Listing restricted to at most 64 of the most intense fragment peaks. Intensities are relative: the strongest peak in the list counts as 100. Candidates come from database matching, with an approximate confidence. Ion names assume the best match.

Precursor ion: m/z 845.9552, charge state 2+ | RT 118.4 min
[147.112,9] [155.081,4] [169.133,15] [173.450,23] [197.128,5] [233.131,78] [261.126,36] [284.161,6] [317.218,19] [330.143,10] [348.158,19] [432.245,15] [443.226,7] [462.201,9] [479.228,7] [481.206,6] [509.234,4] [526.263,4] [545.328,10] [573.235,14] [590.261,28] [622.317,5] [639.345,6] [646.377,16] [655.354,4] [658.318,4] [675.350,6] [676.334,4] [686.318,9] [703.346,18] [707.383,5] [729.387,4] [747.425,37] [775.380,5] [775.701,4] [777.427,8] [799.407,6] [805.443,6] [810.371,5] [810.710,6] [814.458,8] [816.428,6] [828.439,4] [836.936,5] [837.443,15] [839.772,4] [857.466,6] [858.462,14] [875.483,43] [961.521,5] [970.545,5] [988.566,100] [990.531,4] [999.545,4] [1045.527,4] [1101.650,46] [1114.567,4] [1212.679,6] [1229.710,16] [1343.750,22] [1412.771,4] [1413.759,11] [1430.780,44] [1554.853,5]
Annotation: 147.112 (y1); 317.218 (y3); 432.245 (y4); 545.328 (y5); 646.377 (y6); 747.425 (y7); 875.483 (y8); 988.566 (y9); 1101.650 (y10); 1229.710 (y11); 1343.750 (y12); 1430.780 (y13); 261.126 (b2); 348.158 (b3); 462.201 (b4); 590.261 (b5); 703.346 (b6); 816.428 (b7); 1045.527 (b9); 857.466 (y8-H2O); 858.462 (y8-NH3); 1212.679 (y11-NH3); 1412.771 (y13-H2O); 1413.759 (y13-NH3); 707.383 (y13-NH3^2); 197.128 (b2-CH4SO); 284.161 (b3-CH4SO); 526.263 (b5-CH4SO); 573.235 (b5-NH3); 639.345 (b6-CH4SO); 686.318 (b6-NH3); 799.407 (b7-NH3); 233.131 (a2); 675.350 (a6); 837.443 (precursor-NH3^2); 330.143 (int SNQ); 443.226 (int ISNQ)
Putative IDs:
1. M(ox)ISNQILQTTLDGLK - 99%
Modified residues: oxidation on M1 | Calculated monoisotopic mass: 1689.8971 Da | Matched intensity: 82% | Neutral mass: 1689.896 Da | Residues whose order the peaks leave open: M1-I2, G13-L14

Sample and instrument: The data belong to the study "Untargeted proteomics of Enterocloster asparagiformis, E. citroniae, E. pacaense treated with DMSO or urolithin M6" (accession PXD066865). Sample details: material: cell lysate; treatment: vehicle (DMSO); time: 4 h. The digest was prepared with trypsin. These spectra were measured on Orbitrap Fusion.